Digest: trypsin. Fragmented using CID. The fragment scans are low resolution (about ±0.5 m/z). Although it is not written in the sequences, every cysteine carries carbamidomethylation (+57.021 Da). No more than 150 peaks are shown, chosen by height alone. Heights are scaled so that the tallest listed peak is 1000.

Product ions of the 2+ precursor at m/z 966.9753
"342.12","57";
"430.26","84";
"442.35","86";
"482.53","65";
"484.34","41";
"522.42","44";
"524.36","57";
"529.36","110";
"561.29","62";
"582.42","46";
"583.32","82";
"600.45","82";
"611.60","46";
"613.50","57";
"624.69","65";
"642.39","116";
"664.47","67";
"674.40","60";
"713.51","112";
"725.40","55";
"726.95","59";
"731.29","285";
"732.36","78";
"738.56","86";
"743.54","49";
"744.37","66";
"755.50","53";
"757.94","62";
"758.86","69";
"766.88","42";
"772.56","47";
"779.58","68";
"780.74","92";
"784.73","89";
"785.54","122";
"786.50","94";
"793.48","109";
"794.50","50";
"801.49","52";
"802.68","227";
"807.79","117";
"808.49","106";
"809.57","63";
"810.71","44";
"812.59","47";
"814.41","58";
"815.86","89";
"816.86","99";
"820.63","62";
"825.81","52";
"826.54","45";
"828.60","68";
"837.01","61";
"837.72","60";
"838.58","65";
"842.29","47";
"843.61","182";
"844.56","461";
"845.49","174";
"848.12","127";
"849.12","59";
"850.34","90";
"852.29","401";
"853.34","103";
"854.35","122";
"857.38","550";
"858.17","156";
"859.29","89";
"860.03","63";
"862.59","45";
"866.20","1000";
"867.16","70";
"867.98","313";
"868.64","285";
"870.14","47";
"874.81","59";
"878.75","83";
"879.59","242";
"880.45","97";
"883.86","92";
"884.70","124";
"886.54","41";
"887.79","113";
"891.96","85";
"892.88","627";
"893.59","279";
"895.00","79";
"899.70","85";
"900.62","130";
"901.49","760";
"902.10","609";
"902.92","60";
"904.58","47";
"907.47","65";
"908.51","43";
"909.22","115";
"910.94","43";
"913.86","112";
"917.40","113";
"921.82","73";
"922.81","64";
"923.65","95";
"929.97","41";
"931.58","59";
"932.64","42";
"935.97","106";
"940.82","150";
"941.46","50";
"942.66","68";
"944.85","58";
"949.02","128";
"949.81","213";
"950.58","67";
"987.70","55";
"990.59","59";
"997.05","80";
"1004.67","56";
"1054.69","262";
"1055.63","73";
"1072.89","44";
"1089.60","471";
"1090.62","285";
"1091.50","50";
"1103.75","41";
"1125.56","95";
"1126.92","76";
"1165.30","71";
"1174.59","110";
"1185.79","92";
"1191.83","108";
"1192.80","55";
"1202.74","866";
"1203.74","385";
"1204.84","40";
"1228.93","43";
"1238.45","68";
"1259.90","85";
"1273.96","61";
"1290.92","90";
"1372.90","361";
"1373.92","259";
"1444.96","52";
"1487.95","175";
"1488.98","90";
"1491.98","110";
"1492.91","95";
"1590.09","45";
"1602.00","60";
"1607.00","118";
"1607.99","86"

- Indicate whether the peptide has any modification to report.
  No reportable modification.

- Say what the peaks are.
  866.20 b16++, 1202.74 b11, 901.49 b17++, 1089.60 b10, 844.56 y8, 1203.74 b11 M+1, 1372.90 b13, 867.98 y16++, 731.29 y7, 1090.62 b10 M+1, 1054.69 y10, 1373.92 b13 M+1, 879.59 b8, 1487.95 b14, 845.49 y8 M+1, 1607.00 y15, 713.51 y7-H2O, 1491.98 y14, 1191.83 y11, 880.45 b8 M+1, 1492.91 y14 M+1, 1185.79 b11-NH3, 1488.98 b14 M+1, 1607.99 y15 M+1, 442.35 b4, 1259.90 b12, 732.36 y7 M+1, 1055.63 y10 M+1, 561.29 y5, 1602.00 b15, 674.40 y6, 613.50 b6, 1192.80 y11 M+1, 725.40 b7-NH3, 862.59 b8-NH3, 826.54 y8-H2O

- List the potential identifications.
  1. VVQDGNEHPIIGLDNEAL | probable

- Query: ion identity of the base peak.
  At m/z 866.20 the ion is b16++, which denotes the first 16 residues (VVQDGNEHPIIGLDNE), charge 2+.

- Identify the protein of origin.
  NAD kinase 2 (nadK2, O34934), residues 214 to 231.

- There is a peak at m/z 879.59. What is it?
  The peak at m/z 879.59 is b8: the first 8 residues (VVQDGNEH), charge 1+.

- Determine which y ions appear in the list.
  y5, y6, y7, y8, y10, y11, y14, y15 and y16.